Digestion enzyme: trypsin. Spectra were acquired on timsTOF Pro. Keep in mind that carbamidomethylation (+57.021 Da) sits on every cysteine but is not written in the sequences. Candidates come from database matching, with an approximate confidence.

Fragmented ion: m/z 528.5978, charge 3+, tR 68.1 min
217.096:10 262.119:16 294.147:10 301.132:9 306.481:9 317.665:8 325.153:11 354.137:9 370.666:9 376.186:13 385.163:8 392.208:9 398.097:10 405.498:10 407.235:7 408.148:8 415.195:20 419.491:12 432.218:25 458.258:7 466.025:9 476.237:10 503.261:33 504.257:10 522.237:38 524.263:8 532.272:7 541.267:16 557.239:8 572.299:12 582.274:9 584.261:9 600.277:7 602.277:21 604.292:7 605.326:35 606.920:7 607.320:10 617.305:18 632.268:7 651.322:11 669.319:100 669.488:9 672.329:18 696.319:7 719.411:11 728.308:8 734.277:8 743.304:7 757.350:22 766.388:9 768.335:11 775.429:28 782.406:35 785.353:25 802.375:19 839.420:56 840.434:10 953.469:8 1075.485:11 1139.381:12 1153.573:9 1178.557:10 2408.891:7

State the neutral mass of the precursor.
1582.772 Da, the result of (m/z minus 1.00728) times 3.

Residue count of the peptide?
The peptide is 14 residues long.

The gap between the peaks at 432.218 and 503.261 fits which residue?
The gap equals 71.043 and corresponds to alanine (A), which has a residue mass of 71.037.

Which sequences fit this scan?
#1 FNVAANQGLFDLM[Oxidation]K, probability 0.99

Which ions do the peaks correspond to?
262.119 b2, 294.147 y2, 376.186 int. LFD, 407.235 y3, 415.195 b4-NH3, 432.218 b4, 458.258 y4-CH4SO, 503.261 b5, 504.257 y4-H2O, 532.272 y9-H2O++, 541.267 y9++, 600.277 b6-NH3, 605.326 y5-CH4SO, 617.305 b6, 651.322 y5-H2O, 669.319 y5, 775.429 y7-CH4SO, 782.406 y6, 785.353 b8-NH3, 802.375 b8, 839.420 y7

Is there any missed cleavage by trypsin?
The peptide contains none.